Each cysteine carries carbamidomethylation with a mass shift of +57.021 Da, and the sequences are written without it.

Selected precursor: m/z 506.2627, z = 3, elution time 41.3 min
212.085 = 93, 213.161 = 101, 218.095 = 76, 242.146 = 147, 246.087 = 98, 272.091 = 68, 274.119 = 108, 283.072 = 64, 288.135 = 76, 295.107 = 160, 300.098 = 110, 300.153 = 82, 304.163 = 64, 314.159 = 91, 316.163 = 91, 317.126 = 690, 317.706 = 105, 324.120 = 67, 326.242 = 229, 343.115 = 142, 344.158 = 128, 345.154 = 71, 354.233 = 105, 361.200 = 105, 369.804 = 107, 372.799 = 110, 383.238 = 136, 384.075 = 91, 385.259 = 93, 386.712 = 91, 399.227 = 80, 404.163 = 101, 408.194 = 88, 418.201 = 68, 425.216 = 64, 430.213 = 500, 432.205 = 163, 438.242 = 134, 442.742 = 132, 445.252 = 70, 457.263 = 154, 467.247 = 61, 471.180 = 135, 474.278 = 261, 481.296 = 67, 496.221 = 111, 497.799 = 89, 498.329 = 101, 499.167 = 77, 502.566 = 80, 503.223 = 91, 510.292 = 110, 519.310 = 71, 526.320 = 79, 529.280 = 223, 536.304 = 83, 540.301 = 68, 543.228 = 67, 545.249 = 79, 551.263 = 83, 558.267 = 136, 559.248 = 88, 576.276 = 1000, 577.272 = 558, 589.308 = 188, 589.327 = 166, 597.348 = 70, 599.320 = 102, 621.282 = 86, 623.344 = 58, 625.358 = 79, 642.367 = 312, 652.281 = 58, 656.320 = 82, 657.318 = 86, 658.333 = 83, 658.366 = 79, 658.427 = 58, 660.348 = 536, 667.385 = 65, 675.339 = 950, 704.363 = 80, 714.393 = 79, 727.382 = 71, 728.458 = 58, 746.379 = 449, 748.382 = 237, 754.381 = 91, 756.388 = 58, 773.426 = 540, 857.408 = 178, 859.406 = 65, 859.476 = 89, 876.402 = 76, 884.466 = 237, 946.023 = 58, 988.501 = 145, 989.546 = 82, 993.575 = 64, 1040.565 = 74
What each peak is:
| m/z | ion |
|---|---|
| 576.28 | y(5) |
| 675.34 | y(6) |
| 317.13 | b(3) |
| 430.21 | b(4) |
| 746.38 | y(7) |
| 642.37 | b(6) |
| 326.24 | int LVL |
| 529.28 | b(5) |
| 857.41 | y(8)-H2O |
| 988.50 | y(9) |
| 558.27 | y(5)-H2O |
| 300.10 | b(3)-NH3 |
| 246.09 | b(2) |
| 754.38 | b(7)-NH3 |
| 559.25 | y(5)-NH3 |
| 218.10 | a(2) |
| 418.20 | y(3) |
| 304.16 | y(2) |
Leading candidate: NMALVLEAVASNER
Reliability: 99%
Modifications: none; Formula: C63H109N19O22S; Precursor error: -3.5 ppm; Explained intensity: 37%; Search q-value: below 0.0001; Observed mass: 1515.766 Da

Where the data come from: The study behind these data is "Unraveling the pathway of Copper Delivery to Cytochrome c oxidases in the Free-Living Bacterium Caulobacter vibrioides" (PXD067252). The sample was prepared from Caulobacter vibrioides NA1000. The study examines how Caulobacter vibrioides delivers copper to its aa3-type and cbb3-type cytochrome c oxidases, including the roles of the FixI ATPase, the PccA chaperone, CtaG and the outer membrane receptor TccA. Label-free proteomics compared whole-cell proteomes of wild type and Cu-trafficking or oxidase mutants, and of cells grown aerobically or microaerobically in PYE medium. Sample details: strain: NA1000; material: whole cells. Proteins were proteolysed with trypsin. For these measurements the instrument was timsTOF Pro.